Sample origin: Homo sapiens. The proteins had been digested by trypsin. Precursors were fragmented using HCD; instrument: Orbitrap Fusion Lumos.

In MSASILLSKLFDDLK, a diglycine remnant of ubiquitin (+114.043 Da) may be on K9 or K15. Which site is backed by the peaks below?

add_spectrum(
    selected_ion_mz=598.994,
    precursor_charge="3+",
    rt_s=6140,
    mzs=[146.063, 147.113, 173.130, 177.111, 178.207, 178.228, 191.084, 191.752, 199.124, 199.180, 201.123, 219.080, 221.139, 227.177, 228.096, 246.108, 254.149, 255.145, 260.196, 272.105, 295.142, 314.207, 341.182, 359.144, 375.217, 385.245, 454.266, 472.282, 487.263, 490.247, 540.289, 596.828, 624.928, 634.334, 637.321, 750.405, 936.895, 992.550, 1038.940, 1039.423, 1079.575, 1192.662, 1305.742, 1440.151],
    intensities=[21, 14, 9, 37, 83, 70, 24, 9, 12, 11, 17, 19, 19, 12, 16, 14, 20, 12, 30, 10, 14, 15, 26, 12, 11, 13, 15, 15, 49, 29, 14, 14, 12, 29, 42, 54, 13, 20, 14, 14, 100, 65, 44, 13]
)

It sits on K9: MSASILLSK[GG]LFDDLK. K9 accounts for y(2) at 260.196, y(5) at 637.321 and y(6) at 750.405, which K15 cannot do.

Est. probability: 99%
What each peak is: 1079.575 = y(8), 1192.662 = y(9), 750.405 = y(6), 1305.742 = b(11), 637.321 = y(5), 260.196 = y(2), 490.247 = y(4), 191.084 = a(2), 992.550 = y(7), 219.080 = b(2), 201.123 = internal-SI, 228.096 = internal-SAS-H2O, 314.207 = internal-SIL, 147.113 = y(1), 596.828 = y(9)^2+, 246.108 = internal-SAS, 540.289 = y(8)^2+, 385.245 = internal-ASIL, 227.177 = internal-IL, 359.144 = b(4)-H2O, 375.217 = y(3), 199.180 = internal-IL-CO, 272.105 = b(3)-H2O, 173.130 = internal-SI-CO